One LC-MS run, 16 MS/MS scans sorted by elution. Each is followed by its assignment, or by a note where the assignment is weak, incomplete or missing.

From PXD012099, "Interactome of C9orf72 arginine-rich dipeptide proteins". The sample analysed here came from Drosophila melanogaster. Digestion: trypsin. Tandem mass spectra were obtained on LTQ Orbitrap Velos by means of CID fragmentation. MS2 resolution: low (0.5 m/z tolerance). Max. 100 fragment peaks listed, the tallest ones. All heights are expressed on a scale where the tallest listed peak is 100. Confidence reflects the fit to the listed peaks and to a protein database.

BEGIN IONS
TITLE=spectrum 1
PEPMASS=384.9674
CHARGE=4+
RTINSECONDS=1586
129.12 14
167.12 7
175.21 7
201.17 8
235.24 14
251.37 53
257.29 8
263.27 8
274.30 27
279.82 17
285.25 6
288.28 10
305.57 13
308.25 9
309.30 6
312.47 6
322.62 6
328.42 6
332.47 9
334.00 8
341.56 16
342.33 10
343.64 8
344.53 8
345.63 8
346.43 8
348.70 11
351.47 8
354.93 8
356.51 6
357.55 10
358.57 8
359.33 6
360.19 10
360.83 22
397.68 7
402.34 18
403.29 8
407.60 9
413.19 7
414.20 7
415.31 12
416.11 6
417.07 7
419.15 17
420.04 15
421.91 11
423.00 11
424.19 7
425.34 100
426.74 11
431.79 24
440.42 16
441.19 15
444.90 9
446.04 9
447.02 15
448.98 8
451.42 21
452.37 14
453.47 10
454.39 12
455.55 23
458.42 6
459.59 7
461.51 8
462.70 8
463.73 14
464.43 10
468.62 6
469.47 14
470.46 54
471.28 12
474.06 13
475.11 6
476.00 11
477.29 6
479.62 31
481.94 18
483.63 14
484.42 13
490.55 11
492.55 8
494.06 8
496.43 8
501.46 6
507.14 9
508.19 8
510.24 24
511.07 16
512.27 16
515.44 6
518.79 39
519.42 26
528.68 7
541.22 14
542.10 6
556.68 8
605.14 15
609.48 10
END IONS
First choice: not identified

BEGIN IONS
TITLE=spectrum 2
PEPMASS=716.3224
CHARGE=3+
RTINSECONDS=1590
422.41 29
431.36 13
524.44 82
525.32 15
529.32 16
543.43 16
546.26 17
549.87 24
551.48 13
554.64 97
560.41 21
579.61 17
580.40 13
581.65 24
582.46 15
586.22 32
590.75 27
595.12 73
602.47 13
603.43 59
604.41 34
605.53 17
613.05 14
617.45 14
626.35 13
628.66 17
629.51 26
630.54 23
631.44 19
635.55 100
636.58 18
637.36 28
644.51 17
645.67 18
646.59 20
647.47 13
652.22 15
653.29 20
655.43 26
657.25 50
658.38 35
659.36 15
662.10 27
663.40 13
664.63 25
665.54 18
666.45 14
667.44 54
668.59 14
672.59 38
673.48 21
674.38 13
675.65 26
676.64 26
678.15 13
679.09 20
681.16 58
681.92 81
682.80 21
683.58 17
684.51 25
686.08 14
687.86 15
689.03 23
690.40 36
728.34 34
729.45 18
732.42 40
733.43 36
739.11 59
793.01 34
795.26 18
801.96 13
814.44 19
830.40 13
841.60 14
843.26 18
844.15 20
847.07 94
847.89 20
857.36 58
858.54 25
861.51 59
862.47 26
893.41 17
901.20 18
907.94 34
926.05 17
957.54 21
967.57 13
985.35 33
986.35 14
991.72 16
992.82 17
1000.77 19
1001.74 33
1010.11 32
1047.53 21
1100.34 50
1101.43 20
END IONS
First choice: GRE(cam)EQAEQDGEEEGGRVSK
How sure: unlikely
Lower-ranked matches: GREE(cam)QAEQDGEEEGGRVSK [unlikely]; (cam)-GREEQAEQDGEEEGGRVSK [unlikely]
Ions assigned for the leading candidate:
524.44: y10++
861.51: y8
603.43: y6
857.36: b7
1100.34: b9
657.25: b5
732.42: y7
907.94: b16++
728.34: b6
985.35: b8
862.47: y8 isotope
858.54: b7 isotope
1047.53: y10
1101.43: b9 isotope
729.45: b6 isotope
546.26: y5
529.32: b4 or y5-NH3
986.35: b8 isotope
967.57: y17++ or b8-H2O

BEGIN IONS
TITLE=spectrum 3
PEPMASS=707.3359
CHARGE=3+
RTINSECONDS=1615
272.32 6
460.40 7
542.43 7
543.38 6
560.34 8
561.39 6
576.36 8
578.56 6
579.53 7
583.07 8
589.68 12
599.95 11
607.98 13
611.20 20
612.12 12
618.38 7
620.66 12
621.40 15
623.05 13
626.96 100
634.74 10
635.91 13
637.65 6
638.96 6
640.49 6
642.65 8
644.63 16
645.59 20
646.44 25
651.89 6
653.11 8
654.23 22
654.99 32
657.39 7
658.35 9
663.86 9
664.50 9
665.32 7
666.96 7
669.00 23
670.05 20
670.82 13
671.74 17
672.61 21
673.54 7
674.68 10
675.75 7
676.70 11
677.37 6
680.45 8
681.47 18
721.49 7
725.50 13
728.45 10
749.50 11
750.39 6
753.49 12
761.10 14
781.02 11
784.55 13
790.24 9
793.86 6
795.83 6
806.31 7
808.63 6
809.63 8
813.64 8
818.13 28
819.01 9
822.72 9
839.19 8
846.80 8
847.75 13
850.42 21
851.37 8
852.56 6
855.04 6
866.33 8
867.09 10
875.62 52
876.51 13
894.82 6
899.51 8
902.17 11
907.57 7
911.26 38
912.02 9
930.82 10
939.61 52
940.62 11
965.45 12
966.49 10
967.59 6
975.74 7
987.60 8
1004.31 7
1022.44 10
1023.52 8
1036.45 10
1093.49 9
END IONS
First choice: LEKDNAIDKAD(cam)TC(cam)ENQAK
How sure: possible
Lower-ranked matches: LEKDNAIDK(cam)ADTC(cam)ENQAK [unlikely]; LEKDNAIDKADTC(cam)E(cam)NQAK [unlikely]; LEKDNAID(cam)KADTC(cam)ENQAK [unlikely]
Protein: Tropomyosin-2 (Tm2, P09491)
Ions assigned for the leading candidate:
626.96: y16+++ or b11-H2O++
939.61: y16++
875.62: y15++
818.13: y14++
669.00: y11++
850.42: y7
761.10: y13++
725.50: y12++
784.55: b7
635.91: b11++
749.50: y6
1022.44: y8
1093.49: y9
851.37: y7 isotope
899.51: b8
987.60: b17++
1023.52: y8 isotope
460.40: y4
750.39: y6 isotope

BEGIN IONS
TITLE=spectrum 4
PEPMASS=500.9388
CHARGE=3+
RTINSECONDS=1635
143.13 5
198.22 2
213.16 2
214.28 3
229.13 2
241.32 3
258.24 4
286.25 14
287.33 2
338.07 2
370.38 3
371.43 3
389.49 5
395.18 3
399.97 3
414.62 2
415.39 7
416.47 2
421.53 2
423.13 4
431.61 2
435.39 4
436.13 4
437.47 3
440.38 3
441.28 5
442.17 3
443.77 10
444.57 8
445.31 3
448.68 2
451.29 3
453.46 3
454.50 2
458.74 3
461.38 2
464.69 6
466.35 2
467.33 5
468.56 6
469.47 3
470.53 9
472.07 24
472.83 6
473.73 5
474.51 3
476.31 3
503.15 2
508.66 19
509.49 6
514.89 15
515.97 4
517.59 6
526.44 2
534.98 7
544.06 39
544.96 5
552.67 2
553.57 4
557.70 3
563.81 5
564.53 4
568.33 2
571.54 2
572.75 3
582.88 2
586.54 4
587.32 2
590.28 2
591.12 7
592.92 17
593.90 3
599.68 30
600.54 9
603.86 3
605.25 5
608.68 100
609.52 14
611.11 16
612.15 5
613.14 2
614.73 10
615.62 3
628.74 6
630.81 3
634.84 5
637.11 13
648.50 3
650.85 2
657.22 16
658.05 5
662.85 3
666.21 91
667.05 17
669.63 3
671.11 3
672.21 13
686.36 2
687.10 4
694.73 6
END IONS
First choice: (cam)-LDEAEANALKGGKK
How sure: possible
Lower-ranked matches: LD(cam)EAEANALKGGKK [unlikely]; LDE(cam)AEANALKGGKK [unlikely]
Ions assigned for the leading candidate:
608.68: y12++
666.21: y13++
544.06: y11++
508.66: y10++
286.25: b2
443.77: y9++
686.36: b6

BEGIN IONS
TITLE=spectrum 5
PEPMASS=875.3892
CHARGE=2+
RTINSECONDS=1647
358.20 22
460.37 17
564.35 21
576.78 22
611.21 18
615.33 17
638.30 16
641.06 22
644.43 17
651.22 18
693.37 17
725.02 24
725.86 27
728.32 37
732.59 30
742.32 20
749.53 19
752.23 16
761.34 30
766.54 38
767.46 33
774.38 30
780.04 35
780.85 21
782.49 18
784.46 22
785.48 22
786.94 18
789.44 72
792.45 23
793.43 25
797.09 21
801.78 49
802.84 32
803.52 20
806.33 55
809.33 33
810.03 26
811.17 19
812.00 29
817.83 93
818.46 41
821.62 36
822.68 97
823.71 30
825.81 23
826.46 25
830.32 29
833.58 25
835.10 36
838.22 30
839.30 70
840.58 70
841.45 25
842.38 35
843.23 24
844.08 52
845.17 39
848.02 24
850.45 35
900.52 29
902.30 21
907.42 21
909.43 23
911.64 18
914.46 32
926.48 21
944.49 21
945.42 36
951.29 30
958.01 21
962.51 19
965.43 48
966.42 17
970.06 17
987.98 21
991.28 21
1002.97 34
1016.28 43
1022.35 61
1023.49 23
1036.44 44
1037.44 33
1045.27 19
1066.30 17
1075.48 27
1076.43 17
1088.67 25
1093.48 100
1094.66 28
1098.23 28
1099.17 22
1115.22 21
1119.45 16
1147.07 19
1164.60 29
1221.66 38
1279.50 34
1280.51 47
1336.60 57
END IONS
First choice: DNAIDKADTC(cam)E(cam)NQAK
How sure: probable
Lower-ranked matches: nothing close
Formula: C68H112N22O30S
Precursor mass error: +0.2 ppm
Intensity explained: 20%
Backbone bonds with an ion: 8 of 14
Protein: Tropomyosin-2 (Tm2, P09491)
Order not shown by the fragments: N2-I4, C10-E11, N12-K15
Ions assigned:
1093.48: y9
817.83: y14++
1022.35: y8
1336.60: y11
806.33: y6
1221.66: y10
728.32: b7
1094.66: y9 isotope
1075.48: y9-H2O
1023.49: y8 isotope
944.49: b9
907.42: y7
926.48: b9-H2O
460.37: y4
1076.43: y9-H2O isotope

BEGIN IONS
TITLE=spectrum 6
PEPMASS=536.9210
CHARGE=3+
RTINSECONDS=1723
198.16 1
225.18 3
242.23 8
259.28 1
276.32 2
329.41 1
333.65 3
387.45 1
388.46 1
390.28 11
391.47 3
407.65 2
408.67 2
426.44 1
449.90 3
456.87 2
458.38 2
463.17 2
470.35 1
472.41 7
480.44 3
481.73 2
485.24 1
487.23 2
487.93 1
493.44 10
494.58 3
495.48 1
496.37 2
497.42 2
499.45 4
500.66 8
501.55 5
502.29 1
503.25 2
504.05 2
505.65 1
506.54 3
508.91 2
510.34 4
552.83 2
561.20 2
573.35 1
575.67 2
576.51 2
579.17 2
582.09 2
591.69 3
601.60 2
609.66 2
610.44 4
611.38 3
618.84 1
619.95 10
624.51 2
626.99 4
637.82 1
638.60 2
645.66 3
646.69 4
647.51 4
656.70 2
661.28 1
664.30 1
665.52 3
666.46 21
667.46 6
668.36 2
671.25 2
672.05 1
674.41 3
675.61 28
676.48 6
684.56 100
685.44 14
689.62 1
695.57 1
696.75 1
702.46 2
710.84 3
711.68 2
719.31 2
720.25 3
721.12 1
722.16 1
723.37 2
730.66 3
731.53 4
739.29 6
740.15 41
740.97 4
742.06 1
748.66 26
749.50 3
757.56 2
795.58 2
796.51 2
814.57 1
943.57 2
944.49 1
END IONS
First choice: IQEKE(cam)EEFENTR
How sure: possible
Lower-ranked matches: IQEKEE(cam)EFENTR [unlikely]
Ions assigned for the leading candidate:
684.56: y10++
675.61: y10-H2O++
748.66: y11++
666.46: y5
390.28: y3
493.44: y11-H2O+++
619.95: y9++
242.23: b2
472.41: b7++
610.44: b9++
499.45: b4
225.18: b2-NH3
391.47: y3 isotope
943.57: b7
795.58: y6
944.49: b7 isotope

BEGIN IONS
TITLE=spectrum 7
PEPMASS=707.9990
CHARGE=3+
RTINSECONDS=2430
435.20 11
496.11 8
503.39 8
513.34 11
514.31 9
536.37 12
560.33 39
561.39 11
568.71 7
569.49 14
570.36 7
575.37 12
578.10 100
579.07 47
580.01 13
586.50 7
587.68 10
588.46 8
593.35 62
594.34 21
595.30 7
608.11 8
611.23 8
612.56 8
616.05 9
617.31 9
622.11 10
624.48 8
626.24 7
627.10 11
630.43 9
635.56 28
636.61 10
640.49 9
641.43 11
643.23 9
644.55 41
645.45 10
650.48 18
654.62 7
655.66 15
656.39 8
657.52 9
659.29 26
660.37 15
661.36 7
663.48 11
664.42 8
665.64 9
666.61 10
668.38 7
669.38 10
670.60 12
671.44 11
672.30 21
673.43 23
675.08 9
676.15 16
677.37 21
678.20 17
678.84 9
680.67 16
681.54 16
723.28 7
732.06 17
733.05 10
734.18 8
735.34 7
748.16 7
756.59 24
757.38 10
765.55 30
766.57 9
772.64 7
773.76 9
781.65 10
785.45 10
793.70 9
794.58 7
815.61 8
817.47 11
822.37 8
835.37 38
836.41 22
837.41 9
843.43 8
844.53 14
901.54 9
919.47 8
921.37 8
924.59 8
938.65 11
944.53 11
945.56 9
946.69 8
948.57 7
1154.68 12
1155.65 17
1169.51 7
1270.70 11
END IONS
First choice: TEVQH(cam)YSGTNIELGTAC(cam)GK
How sure: unlikely
Lower-ranked matches: (cam)-TEVQHYSGTNIELGTAC(cam)GK [unlikely]
Ions assigned for the leading candidate:
593.35: y6
644.55: b11++
835.37: y8
765.55: b13++
836.41: y8 isotope
594.34: y6 isotope
844.53: b15++
536.37: y5
435.20: y4
587.68: b10++
948.57: y9
654.62: y13++

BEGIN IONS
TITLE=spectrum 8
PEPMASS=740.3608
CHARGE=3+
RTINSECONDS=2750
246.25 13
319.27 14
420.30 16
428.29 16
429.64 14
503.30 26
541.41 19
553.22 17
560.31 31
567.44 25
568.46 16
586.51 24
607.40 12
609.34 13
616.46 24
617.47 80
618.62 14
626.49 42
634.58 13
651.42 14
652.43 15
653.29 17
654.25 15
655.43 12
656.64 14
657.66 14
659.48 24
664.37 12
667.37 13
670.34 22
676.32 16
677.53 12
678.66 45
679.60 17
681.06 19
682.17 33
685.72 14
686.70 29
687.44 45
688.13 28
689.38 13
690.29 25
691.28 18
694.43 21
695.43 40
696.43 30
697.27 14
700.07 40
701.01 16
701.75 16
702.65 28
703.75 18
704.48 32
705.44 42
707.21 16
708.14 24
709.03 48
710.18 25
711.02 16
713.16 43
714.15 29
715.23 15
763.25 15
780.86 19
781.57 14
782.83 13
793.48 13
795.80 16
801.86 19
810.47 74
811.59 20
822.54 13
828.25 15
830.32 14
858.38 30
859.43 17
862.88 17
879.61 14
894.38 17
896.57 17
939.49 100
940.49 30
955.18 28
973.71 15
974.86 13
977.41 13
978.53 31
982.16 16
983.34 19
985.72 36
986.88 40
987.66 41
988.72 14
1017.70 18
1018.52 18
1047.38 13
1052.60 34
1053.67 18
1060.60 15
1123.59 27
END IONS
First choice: ALADEERM(ox)DALENQLKEAR picked at isotope +1
How sure: probable
Lower-ranked matches: nothing close
Formula: C90H152N28O35S
Intensity explained: 16%
Backbone bonds with an ion: 9 of 18
Order not shown by the fragments: A1-L2, D4-D9, A10-L11, N13-Q14, K16-E17
Ions assigned:
678.66: y17+++
987.66: y8
986.88: b17++
682.17: b18+++
858.38: y7 or b15++
503.30: y4
616.46: y5 or b11++
586.51: y10++
681.06: b12++
801.86: b14++
1017.70: y17++
982.16: y16++
988.72: y8 isotope
246.25: y2
1047.38: b9

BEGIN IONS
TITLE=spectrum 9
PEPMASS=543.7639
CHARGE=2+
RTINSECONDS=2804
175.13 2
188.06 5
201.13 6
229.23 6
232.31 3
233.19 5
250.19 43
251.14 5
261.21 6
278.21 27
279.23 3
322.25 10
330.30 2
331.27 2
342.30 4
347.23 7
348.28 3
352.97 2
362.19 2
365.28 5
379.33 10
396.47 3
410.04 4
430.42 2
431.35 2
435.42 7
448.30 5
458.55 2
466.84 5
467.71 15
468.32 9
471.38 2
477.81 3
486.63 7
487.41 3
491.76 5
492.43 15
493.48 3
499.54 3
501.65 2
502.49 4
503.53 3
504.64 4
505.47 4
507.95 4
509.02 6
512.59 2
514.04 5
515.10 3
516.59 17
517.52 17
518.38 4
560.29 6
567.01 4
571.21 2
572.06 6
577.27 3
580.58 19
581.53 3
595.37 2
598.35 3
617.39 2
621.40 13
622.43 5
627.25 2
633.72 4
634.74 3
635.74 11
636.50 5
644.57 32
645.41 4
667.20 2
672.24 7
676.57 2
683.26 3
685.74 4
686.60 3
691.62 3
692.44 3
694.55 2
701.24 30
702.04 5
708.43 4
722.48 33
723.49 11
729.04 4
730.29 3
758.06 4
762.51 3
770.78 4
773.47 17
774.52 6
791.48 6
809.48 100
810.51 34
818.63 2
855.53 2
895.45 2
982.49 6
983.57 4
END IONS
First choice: unassigned

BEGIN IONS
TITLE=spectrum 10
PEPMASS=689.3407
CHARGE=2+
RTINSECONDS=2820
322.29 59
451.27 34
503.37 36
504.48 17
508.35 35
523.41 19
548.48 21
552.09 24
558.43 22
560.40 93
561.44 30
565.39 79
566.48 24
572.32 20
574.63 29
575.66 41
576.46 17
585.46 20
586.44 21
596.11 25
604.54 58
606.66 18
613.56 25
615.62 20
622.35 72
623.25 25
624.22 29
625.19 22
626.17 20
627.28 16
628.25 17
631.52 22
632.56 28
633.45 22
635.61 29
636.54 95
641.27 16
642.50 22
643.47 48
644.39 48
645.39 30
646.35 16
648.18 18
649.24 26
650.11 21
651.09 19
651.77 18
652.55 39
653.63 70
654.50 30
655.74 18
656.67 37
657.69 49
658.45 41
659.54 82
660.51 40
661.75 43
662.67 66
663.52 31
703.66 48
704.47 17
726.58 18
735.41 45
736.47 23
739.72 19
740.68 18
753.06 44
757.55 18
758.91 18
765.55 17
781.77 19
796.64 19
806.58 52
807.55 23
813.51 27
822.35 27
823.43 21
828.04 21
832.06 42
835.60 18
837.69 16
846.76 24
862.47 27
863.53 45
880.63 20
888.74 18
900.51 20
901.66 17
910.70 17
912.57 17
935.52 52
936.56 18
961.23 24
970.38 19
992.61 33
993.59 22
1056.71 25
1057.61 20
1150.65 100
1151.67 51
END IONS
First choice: GISQEQLNE(cam)FR
How sure: possible
Lower-ranked matches: (cam)-GISQEQLNEFR [unlikely]
Ions assigned for the leading candidate:
622.35: y4
322.29: y2
604.54: y9++
643.47: b6
735.41: y5
863.53: y6
508.35: y3
992.61: y7
623.25: y4 isotope
736.47: y5 isotope
993.59: y7 isotope

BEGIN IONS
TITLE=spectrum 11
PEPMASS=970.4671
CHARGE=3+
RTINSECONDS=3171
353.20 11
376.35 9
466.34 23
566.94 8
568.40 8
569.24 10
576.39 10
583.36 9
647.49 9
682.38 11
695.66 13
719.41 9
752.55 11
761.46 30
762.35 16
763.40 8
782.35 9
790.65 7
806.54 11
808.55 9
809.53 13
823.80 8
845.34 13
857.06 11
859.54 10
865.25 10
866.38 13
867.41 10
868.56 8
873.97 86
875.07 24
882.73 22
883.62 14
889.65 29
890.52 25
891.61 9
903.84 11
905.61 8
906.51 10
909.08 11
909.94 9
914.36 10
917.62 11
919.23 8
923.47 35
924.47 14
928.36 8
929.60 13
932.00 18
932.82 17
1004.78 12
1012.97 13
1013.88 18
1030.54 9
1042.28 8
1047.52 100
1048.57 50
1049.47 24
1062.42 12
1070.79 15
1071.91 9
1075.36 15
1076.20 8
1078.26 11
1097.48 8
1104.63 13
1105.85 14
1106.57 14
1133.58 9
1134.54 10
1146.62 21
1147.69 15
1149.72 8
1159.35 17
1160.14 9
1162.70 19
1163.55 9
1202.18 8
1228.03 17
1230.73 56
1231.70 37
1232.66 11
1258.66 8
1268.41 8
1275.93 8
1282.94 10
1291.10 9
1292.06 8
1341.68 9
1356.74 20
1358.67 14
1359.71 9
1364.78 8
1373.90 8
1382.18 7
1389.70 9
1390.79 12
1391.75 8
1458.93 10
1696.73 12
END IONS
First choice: QAEQELADAH(cam)EQLNEVSAQNASISAAK
How sure: possible
Lower-ranked matches: QAEQELADAHE(cam)QLNEVSAQNASISAAK [unlikely]
Ions assigned for the leading candidate:
1047.52: y11
1048.57: y11 isotope
761.46: y8
889.65: y9
882.73: b15++
1146.62: y12
1162.70: y22++
932.00: b16++
762.35: y8 isotope
1147.69: y12 isotope
1075.36: b19++
1070.79: y20++
1012.97: y19++
695.66: y14++
682.38: b6-NH3
569.24: b5-NH3
576.39: y6
1291.10: y24++
376.35: y4
1389.70: y14
1133.58: b10-NH3
1030.54: y11-NH3
647.49: y7
1202.18: b22-H2O++
928.36: a9
568.40: b5-H2O

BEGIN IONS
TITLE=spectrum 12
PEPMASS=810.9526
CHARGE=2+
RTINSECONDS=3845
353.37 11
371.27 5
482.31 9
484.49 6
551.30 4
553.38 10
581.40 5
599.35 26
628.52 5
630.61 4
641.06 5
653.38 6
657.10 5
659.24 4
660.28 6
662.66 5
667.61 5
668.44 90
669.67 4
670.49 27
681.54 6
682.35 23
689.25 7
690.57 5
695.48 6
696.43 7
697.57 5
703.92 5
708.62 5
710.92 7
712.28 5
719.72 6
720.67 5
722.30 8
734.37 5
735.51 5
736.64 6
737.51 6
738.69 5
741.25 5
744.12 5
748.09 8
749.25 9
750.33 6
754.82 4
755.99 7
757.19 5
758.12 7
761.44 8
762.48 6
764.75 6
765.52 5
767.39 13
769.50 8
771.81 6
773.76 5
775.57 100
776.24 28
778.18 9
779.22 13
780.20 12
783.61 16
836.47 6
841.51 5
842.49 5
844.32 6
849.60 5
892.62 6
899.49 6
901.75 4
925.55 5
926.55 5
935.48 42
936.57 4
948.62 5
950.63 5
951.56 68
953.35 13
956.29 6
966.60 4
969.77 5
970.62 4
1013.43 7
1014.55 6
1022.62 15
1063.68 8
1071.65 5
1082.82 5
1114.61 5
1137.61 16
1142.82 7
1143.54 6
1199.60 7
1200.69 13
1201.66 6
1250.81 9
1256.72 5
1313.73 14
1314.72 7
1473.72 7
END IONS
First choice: (cam)-VTILDAPSVPEGPLR
How sure: possible
Lower-ranked matches: nothing close
Ions assigned:
668.44: y6
951.56: y9
935.48: b9-H2O
670.49: b6
599.35: b5
682.35: y13++
1137.61: y11
1022.62: y10
953.35: b9
767.39: y7 or b7
353.37: b3-H2O
553.38: y5-H2O
1250.81: y12
581.40: b5-H2O
371.27: b3
936.57: b9-H2O isotope

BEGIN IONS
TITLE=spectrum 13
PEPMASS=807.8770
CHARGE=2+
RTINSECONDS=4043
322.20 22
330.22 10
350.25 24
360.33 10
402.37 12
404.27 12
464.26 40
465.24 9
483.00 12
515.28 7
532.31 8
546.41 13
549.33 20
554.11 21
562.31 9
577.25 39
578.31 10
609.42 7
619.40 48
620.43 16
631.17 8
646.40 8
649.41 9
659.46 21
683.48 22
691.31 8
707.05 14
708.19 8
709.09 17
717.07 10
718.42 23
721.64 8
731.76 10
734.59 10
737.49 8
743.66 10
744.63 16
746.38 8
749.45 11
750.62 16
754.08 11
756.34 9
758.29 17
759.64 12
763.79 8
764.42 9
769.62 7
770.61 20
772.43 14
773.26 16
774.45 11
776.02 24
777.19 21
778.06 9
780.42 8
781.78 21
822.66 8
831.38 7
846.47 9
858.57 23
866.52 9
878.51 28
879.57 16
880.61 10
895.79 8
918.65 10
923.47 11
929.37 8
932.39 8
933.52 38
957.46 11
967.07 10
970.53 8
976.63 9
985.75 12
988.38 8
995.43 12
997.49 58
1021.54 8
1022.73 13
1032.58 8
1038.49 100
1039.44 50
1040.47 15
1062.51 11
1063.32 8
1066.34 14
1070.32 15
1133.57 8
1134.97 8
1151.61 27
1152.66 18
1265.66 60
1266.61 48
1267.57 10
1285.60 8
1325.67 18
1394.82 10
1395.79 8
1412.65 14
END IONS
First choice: (cam)-YENIC(cam)EEAFALAK
How sure: likely
Lower-ranked matches: YE(cam)NIC(cam)EEAFALAK [unlikely]
Protein: 2-oxoglutarate dehydrogenase, mitochondrial (Ogdh1, A8JNU6)
Ions assigned for the leading candidate:
1038.49: y9
1265.66: y11
1039.44: y9 isotope
1266.61: y11 isotope
464.26: b3
577.25: b4
878.51: y8
1151.61: y10
350.25: b2
322.20: a2
549.33: y5
1152.66: y10 isotope
620.43: y6
879.57: y8 isotope
402.37: y4
995.43: b7
749.45: y7
578.31: b4 isotope
1394.82: y12
465.24: b3 isotope
1021.54: y9-NH3
532.31: y5-NH3
1133.57: y10-H2O
1395.79: y12 isotope

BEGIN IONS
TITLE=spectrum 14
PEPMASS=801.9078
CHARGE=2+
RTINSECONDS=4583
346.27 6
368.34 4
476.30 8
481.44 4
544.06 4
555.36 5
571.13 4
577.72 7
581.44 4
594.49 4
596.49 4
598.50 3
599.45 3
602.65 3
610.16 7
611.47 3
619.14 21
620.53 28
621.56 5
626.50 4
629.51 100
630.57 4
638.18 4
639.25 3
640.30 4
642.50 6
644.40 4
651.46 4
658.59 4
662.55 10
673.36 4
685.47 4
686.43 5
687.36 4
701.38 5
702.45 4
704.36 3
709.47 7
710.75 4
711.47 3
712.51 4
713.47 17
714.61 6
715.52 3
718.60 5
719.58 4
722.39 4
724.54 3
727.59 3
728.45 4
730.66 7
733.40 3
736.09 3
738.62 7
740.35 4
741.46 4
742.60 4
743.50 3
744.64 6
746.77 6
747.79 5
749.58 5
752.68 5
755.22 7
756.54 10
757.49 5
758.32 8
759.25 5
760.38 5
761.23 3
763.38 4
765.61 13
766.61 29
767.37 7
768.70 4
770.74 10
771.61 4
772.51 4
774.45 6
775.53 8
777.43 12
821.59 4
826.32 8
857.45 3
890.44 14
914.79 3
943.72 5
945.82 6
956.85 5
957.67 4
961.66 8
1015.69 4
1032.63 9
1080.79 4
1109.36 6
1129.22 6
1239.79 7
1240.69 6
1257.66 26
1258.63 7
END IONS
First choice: (fo)-FGIPQAAIDSVNTNK
How sure: probable
Lower-ranked matches: nothing close
Formula: C70H111N19O24
Precursor mass error: -2.4 ppm
Intensity explained: 37%
Backbone bonds with an ion: 7 of 14
Protein: Probable isocitrate dehydrogenase [NAD] subunit alpha, mitochondrial (Idh3a, Q9VWH4)
Order not shown by the fragments: F1-I3, P4-Q5, S10-V11, N12-K15
Ions assigned:
629.51: y12++
620.53: y12-H2O++
1257.66: y12
713.47: b7
890.44: y8
777.43: y7
662.55: y6
1032.63: y10
826.32: b8
961.66: y9
476.30: y4
1258.63: y12 isotope
346.27: b3
642.50: b6
644.40: y6-H2O

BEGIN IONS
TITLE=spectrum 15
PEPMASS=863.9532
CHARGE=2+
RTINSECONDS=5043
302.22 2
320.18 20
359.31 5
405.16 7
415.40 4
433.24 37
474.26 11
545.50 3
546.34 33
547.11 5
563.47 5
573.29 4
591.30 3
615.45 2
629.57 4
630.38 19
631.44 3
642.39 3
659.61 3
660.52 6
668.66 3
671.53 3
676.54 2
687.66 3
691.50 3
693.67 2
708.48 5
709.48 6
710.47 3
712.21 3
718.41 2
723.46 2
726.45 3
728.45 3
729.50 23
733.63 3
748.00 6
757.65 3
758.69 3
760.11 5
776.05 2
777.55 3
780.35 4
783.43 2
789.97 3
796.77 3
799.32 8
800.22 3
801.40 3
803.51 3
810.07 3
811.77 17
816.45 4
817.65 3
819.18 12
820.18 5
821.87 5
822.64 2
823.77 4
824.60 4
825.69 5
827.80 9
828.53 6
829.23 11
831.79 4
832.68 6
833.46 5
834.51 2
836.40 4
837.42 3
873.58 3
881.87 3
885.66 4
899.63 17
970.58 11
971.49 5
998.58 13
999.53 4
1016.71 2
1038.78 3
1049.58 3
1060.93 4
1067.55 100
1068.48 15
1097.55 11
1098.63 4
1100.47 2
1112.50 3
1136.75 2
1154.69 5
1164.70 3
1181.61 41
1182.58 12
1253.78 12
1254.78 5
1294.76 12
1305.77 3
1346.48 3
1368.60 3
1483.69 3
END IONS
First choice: (fo)-YQILNPAGIVGVDDPK
How sure: probable
Lower-ranked matches: nothing close
Formula: C78H123N19O25
Precursor mass error: -1.1 ppm
Intensity explained: 62%
Backbone bonds with an ion: 11 of 15
Protein: RH59876p (Mhc-RB, B8A423)
Order not shown by the fragments: Y1-Q2, G8-I9, D14-K16
Ions assigned:
1067.55: y11
1181.61: y12
433.24: b3
546.34: b4
729.50: y7
320.18: b2
630.38: y6
899.63: y9
1068.48: y11 isotope
998.58: b9
1182.58: y12 isotope
1294.76: y13
1253.78: b12
474.26: y4
1097.55: b10
970.58: y10
660.52: b5
828.53: b7
1254.78: b12 isotope
971.49: y10 isotope
359.31: y3
1154.69: b11
824.60: y8-H2O
999.53: b9 isotope
573.29: y5
1098.63: b10 isotope
1164.70: y12-NH3
642.39: b5-H2O
631.44: y6 isotope
1049.58: y11-H2O
1136.75: b11-H2O
302.22: b2-H2O

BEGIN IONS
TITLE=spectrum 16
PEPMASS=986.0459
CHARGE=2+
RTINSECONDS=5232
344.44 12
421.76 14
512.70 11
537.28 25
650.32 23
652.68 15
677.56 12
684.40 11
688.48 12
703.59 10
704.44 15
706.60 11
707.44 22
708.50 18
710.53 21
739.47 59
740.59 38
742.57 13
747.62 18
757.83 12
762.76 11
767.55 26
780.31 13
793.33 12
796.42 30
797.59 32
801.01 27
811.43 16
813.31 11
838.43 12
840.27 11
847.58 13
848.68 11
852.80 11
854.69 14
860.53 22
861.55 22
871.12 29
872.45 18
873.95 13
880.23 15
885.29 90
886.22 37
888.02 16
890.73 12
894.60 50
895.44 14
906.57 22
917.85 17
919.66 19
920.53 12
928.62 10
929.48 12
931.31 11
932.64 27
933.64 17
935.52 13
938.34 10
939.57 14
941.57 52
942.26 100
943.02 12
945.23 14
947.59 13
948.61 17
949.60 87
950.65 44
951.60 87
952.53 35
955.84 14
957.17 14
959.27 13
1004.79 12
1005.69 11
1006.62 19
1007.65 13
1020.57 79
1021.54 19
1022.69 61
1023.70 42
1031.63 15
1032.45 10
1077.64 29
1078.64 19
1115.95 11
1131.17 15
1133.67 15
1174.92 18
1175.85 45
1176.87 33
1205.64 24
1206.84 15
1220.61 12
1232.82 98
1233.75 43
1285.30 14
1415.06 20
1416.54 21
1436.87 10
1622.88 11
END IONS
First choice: (cam)-KLEEPIALAPIPYEFIA
How sure: unlikely
Lower-ranked matches: KLEE(cam)PIALAPIPYEFIA [unlikely]; KLE(cam)EPIALAPIPYEFIA [unlikely]
Ions assigned for the leading candidate:
1232.82: b11
885.29: b15++
949.60: y8
951.60: b8
1020.57: y9
1022.69: b9
739.47: y6
941.57: b16++
950.65: y8 isotope
1233.75: b11 isotope
1023.70: b9 isotope
952.53: b8 isotope
767.55: b6
1021.54: y9 isotope
1133.67: y10
838.43: b7